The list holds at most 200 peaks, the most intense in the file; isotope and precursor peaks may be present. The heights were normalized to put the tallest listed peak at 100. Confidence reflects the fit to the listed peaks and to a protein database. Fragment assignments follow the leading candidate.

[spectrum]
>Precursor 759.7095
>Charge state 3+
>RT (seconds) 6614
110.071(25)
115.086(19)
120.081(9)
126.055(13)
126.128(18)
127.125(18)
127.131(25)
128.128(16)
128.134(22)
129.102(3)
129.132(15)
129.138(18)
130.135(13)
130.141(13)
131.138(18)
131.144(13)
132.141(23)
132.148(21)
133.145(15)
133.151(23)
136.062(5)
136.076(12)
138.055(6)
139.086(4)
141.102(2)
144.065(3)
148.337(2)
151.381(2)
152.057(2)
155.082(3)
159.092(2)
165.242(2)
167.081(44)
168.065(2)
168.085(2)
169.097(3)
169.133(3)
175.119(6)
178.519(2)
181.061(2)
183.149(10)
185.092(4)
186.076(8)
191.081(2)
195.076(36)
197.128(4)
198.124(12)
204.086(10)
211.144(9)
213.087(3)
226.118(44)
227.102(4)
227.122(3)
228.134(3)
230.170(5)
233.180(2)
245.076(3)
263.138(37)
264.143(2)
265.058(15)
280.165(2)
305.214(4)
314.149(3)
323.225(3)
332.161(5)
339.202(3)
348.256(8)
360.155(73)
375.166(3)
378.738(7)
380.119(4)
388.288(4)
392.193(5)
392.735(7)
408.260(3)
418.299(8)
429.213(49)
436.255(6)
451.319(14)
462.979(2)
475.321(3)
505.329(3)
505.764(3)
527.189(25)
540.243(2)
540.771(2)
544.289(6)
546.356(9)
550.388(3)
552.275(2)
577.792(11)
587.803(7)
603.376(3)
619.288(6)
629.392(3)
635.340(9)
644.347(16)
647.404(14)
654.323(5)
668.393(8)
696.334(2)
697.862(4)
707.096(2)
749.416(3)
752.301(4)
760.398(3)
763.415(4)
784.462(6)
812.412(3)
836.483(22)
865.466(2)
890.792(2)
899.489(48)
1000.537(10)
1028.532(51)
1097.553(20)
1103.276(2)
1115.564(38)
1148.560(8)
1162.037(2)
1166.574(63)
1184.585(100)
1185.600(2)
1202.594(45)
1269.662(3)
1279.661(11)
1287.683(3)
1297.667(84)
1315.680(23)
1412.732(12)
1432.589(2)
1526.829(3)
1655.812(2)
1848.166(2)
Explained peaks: 263.14 is y2 +PF, 527.19 is y4 +PS(+79.97), 752.30 is y6 +PQ, 418.30 is b1 +(+304.21)-L, 546.36 is b2 +Q, 647.40 is b3 +T, 784.46 is b4 +H, 392.74 is b4 2+, 899.49 is b5 +D, 1028.53 is b6 +E, 1115.56 is b7 +S, 1202.59 is b8 +S, 1315.68 is b9 +L, 1412.73 is b10 +P, 763.42 is b11 2+ +L, 332.16 is y3-H3PO4, 429.21 is y4-H3PO4, 654.32 is y6-H3PO4, 629.39 is b3-H2O, 505.76 is b6-H2O 2+, 1097.55 is b7-H2O, 1184.59 is b8-H2O, 1297.67 is b9-H2O, 697.86 is b10-H2O 2+, 1000.54 is a6, 1287.68 is a9, 183.15 is internal-LP-CO, 198.12 is internal-PQ-CO, 211.14 is internal-LP, 226.12 is internal-PQ, 245.08 is internal-DE, 265.06 is internal-PS(+79.97), 339.20 is internal-LPQ, 436.26 is internal-PLPQ, 110.07 is imm(H), 120.08 is imm(F), 305.21 is intact tag, 126.13 is reporter, 127.13 is reporter, 127.13 is reporter, 128.13 is reporter, 128.13 is reporter, 129.13 is reporter, 129.14 is reporter, 130.14 is reporter, 130.14 is reporter, 131.14 is reporter, 131.14 is reporter, 132.14 is reporter, 132.15 is reporter, 133.15 is reporter, 133.15 is reporter, 227.12 is internal-PQ isotope, 264.14 is y2 isotope
Suggested sequence: (+304.21)-LQTHDESSLPLPQPS(+79.97)PF
How sure: 0.99
Other contenders: n/a
Intensity explained: 64% | Bond coverage: 13 of 16 | Protein match: Regulating synaptic membrane exocytosis protein 1 (Rims1, Q9JIR4) | Protein's organism: Rattus norvegicus | Cleavage: one end was not made by the enzyme

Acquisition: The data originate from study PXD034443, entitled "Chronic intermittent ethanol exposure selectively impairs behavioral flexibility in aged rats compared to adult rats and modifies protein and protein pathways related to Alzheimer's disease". In terms of species, the sample is from Rattus norvegicus. Conditions of this sample: material: hippocampus; time: aged (70 weeks old at start); extract: phosphopeptide enrichment; tmt mix: ethanol gavage and water gavage rats; fraction: 11. The digestion used trypsin. These spectra were measured on Q Exactive HF.